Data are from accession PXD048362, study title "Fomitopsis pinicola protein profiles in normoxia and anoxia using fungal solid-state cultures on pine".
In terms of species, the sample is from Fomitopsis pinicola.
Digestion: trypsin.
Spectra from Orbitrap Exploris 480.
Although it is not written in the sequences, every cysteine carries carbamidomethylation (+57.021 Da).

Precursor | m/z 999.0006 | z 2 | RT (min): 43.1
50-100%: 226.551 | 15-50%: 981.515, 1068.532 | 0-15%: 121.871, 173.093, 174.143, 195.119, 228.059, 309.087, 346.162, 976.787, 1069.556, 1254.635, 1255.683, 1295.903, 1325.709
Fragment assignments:
- y11, 981.515
- y12 +S, 1068.532
- y14 +SV, 1254.635
- b2 +TA, 173.093
Candidate: TALDPSSASVSPTSGAPAPAGR (0.60)
Neutral mass: 1995.987 Da